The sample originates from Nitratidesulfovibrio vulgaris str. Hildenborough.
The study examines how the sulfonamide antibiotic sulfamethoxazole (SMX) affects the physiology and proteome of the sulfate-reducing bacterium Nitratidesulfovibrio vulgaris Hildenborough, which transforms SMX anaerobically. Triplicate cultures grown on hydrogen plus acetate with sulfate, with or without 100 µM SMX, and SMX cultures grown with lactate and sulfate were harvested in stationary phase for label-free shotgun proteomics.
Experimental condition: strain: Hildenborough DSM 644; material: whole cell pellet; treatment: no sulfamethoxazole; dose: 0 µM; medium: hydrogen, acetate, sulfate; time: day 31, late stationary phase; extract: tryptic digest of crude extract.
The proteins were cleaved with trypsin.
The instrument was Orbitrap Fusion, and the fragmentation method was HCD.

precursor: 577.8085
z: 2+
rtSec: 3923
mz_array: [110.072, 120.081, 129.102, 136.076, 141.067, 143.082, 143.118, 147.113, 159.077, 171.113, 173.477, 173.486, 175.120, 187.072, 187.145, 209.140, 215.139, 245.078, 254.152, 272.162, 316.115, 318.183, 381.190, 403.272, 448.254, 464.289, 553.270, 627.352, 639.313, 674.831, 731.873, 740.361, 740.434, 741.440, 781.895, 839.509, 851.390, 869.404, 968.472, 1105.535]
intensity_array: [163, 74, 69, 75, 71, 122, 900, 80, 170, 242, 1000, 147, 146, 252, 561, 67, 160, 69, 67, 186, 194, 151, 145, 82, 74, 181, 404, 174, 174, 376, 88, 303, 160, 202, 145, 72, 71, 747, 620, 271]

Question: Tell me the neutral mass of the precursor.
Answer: 1153.602 Da = 2 × (m/z − 1.00728).

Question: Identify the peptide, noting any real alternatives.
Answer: ADEVLYFAVK
Confidence: 99%
Runners-up: -

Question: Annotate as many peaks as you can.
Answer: y1 (147.11), y4 (464.29), y5 (627.35), y6 (740.43), y7 (839.51), b2 (187.07), b3 (316.12), y1-H2O (129.10), a2 (159.08), F immonium (120.08), Y immonium (136.08)
Probably mixed in: GITIATAHVEYETATR/3 at m/z 578.30, with b2 (171.11), y1 (175.12), b3 (272.16), y4 (448.25), y6 (740.36), y7 (869.40), y8 (968.47), y9 (1105.54)